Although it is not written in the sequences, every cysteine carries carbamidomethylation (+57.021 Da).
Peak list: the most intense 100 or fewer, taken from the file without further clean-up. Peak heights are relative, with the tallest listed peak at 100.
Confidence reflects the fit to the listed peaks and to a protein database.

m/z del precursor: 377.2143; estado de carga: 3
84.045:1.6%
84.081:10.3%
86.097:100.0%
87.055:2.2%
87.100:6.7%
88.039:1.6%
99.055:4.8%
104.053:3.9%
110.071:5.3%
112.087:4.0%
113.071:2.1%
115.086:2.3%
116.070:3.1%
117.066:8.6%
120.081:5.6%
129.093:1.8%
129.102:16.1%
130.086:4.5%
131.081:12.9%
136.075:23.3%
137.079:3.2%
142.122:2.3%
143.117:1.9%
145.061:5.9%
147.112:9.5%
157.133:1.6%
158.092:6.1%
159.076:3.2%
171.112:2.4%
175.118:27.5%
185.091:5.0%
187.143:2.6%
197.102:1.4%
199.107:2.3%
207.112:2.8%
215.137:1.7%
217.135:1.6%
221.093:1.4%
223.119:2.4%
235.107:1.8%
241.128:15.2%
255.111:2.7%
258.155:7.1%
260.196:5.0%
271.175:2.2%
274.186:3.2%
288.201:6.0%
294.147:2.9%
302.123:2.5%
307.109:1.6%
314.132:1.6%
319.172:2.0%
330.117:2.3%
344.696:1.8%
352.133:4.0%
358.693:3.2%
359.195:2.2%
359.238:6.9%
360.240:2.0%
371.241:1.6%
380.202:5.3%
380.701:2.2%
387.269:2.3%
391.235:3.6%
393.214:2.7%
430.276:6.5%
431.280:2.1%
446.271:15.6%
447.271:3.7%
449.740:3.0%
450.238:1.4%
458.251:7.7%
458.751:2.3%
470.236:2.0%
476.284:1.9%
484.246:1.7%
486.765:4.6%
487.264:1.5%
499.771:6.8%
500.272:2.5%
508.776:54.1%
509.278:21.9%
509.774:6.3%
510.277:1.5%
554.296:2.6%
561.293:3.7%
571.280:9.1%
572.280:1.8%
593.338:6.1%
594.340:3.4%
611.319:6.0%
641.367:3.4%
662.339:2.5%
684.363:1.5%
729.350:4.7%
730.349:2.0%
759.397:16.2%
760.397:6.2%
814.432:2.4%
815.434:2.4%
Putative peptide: ITRPTDSAIR
Reliability: 0.99
Also possible: -
Mods: none
Chemical formula: C47H84N16O16
Monoisotopic mass: 1128.6251 Da
Explained intensity: 59%
Bonds covered: 9 of 9
Protein: Phosphate transport regulator (NITMOv2_0712, A0A0K2G864)
Protein's organism: Nitrospira moscoviensis
Measured neutral mass: 1128.621 Da
Explained peaks:
L/I immonium: 86.10
L/I immonium 13C: 87.10
D immonium: 88.04
R-NH3 immonium: 112.09
int. SA-CO: 131.08
y1-NH3: 158.09
int. SA: 159.08
int. PT-CO: 171.11
y1: 175.12
a2: 187.14
int. PT: 199.11
b2: 215.14
int. TR: 258.16
y2-NH3: 271.18
y2: 288.20
int. PTD: 314.13
y3: 359.24
y3 13C: 360.24
b3: 371.24
y7^2: 380.20
y7^2 13C: 380.70
y4: 446.27
y4 13C: 447.27
y8-NH3^2: 449.74
y8-NH3^2 13C: 450.24
y8^2: 458.25
y8^2 13C: 458.75
int. RPTD: 470.24
y9-H2O^2: 499.77
y9-H2O^2 13C: 500.27
y9^2: 508.78
y9^2 13C: 509.28
y9^2 13C2: 509.77
y9^2 13C3: 510.28
y5: 561.29
y6: 662.34
b6: 684.36
y7: 759.40
y7 13C: 760.40

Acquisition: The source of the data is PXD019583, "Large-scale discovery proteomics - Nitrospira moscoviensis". Organism: Nitrospira moscoviensis. Deep discovery proteomics of the nitrite-oxidizing bacterium Nitrospira moscoviensis grown on nitrite in a membrane bioreactor, to confirm expression of a genome-scale metabolic model. A soluble/whole-cell protein digest was split into 8 high pH reversed-phase fractions, and a membrane protein fraction was digested with five protease schemes; each was injected in duplicate. The sample: run type: fraction series; strain: M-1; genome: NZ_CP011801.1; material: cells; medium: NOB mineral salts medium with nitrite; setting: membrane bioreactor, steady state; extract: soluble protein fraction, high pH reversed-phase fractionated; fraction: high pH fraction 3. Proteins were digested with trypsin. Mass spectrometer: Q Exactive.